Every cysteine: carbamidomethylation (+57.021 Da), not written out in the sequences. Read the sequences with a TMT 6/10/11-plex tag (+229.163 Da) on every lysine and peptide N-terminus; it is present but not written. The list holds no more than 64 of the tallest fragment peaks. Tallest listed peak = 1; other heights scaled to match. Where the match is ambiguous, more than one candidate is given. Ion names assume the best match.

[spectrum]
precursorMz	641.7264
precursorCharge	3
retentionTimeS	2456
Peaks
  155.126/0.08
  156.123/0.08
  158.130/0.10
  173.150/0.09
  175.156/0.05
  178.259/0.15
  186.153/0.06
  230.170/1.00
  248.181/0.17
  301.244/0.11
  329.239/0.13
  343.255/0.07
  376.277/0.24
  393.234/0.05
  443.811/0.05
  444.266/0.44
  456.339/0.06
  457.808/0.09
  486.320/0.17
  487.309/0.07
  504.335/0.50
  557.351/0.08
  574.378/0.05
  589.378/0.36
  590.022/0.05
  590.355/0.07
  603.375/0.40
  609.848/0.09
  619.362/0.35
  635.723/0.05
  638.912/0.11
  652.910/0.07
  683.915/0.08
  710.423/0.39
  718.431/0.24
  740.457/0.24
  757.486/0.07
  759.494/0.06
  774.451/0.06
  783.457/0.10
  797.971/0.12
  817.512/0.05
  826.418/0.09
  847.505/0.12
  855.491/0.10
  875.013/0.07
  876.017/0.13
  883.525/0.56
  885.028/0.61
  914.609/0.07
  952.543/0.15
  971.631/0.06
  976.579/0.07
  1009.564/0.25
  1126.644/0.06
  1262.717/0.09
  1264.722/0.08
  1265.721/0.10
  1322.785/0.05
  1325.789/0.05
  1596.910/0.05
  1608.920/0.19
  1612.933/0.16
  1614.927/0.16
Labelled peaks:
whole tag 230.17
y2 504.34
b2 444.27
b7^2+ 603.38
b9^2+ 710.42
y3 619.36
y7 1009.56
y9^2+ 740.46
y4 718.43
y1 376.28
b5^2+ 486.32
y6 952.54
b1 329.24
y10^2+ 797.97
a1 301.24
y5 855.49
b4^2+ 457.81
y8^2+ 683.92
b3 557.35
y2-NH3 487.31
b4 914.61
b8^2+ 652.91
b10^2+ 774.45
b5 971.63
p-H2O^3+ 635.72
Peptide: VDLKGPHVDQK (0.99)
Bond coverage: 10 of 10
Source protein: Protein AHNAK2 isoform X2 (Ahnak2, A0A9J7FZR3)
Protein's organism: Cricetulus griseus
Measured neutral mass: 1922.157 Da
Residues the ladder does not order: none

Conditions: Biological source: Cricetulus griseus. Sample conditions: tmt channels: CHO-K1-IgG cells, CHL-YN-IgG cells, lung tissue (triplicates); fraction: 12. Digest: trypsin. Note that the data were acquired on Orbitrap Fusion Lumos with HCD fragmentation.